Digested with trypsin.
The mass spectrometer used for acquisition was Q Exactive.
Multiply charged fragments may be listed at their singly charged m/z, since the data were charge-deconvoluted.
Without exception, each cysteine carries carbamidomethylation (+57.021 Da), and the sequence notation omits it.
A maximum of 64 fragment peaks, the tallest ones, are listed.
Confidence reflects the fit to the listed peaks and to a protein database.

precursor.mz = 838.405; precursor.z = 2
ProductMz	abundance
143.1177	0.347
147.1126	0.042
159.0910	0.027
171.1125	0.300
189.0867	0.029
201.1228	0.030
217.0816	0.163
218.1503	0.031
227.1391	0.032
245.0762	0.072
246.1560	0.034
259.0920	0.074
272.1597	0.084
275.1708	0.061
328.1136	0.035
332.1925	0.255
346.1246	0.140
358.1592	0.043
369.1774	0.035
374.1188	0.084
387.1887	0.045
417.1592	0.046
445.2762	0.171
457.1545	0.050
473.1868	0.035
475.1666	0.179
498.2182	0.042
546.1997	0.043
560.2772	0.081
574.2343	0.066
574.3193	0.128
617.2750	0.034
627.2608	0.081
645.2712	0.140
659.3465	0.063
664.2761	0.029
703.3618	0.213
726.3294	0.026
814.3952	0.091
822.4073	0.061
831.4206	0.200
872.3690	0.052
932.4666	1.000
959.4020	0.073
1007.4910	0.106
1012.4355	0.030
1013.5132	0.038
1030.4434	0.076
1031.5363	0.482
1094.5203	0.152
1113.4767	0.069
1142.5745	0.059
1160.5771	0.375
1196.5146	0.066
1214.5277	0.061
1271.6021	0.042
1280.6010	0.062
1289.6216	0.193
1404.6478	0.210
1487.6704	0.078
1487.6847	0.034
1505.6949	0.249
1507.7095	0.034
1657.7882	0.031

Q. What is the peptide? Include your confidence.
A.
- AVTN(+0.98)EEVTQEELGGAK [almost certain]

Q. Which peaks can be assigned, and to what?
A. y(1) 147.1126, y(2) 218.1503, y(3) 275.1708, y(4) 332.1925, y(5) 445.2762, y(6) 574.3193, y(7) 703.3618, y(8) 831.4206, y(9) 932.4666, y(10) 1031.5363, y(11) 1160.5771, y(12) 1289.6216, y(13) 1404.6478, y(14) 1505.6949, b(2) 171.1125, b(3) 272.1597, b(4) 387.1887, b(6) 645.2712, y(2)-NH3 201.1228, y(8)-NH3 814.3952, y(11)-H2O 1142.5745, y(12)-H2O 1271.6021, y(14)-H2O 1487.6847, b(4)-H2O 369.1774, b(5)-H2O 498.2182, b(6)-H2O 627.2608, b(7)-H2O 726.3294, a(2) 143.1177, a(6) 617.2750, internal TN(+0.98)-CO 189.0867, internal TN(+0.98) 217.0816, internal N(+0.98)E 245.0762, internal EE 259.0920, internal TN(+0.98)E-H2O 328.1136, internal TN(+0.98)E 346.1246, internal EEV 358.1592, internal N(+0.98)EE 374.1188, internal N(+0.98)EEV 473.1868, internal TN(+0.98)EE 475.1666

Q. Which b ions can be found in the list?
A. b2, b3, b4 and b6.

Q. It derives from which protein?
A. Propionyl-CoA carboxylase beta chain, mitochondrial (pccb-1, Q20676), residues 229 to 244.

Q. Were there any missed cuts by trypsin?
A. No missed sites.

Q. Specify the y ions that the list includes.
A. y1, y2, y3, y4, y5, y6, y7, y8, y9, y10, y11, y12, y13 and y14.